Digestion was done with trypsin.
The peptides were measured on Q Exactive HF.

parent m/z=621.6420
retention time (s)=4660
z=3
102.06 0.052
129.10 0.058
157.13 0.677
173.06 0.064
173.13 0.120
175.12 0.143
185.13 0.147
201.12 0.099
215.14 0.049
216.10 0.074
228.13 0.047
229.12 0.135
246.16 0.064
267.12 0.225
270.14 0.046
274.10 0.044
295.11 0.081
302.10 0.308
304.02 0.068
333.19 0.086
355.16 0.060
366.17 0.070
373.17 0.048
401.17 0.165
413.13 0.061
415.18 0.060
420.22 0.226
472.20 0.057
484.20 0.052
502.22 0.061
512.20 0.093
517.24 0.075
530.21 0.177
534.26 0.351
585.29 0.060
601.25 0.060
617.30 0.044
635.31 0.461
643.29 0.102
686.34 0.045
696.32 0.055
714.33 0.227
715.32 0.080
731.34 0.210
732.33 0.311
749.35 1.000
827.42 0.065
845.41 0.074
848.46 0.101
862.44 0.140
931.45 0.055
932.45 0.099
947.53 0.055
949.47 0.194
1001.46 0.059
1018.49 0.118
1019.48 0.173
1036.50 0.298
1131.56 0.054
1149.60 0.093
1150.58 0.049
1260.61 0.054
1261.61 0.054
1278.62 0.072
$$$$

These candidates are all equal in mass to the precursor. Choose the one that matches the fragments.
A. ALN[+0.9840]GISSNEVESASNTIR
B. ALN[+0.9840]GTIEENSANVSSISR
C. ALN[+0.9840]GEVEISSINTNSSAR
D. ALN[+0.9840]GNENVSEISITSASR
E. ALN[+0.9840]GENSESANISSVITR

C, which is ALN[+0.9840]GEVEISSINTNSSAR. Match counts for b and y ions: 2 for A, 2 for B, 16 for C, 5 for D and 2 for E.

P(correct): 0.95
Ions assigned: 175.12 y1, 246.16 y2, 333.19 y3, 420.22 y4, 534.26 y5, 635.31 y6, 749.35 y7, 862.44 y8, 949.47 y9, 1036.50 y10, 1149.60 y11, 1278.62 y12, 185.13 b2, 585.29 b6, 714.33 b7, 827.42 b8, 517.24 y5-17, 617.30 y6-18, 731.34 y7-18, 732.33 y7-17, 366.17 y7-18^2+, 845.41 y8-17, 931.45 y9-18, 932.45 y9-17, 1018.49 y10-18, 1019.48 y10-17, 1260.61 y12-18, 1261.61 y12-17, 696.32 b7-18, 157.13 a2, 686.34 a7, 173.06 internal-N[+0.9840]G, 173.13 internal-IS-28, 201.12 internal-IS, 216.10 internal-NT, 228.13 internal-IN, 229.12 internal-LN[+0.9840], 302.10 internal-N[+0.9840]GE, 401.17 internal-N[+0.9840]GEV, 415.18 internal-LN[+0.9840]GE, 102.06 immonium E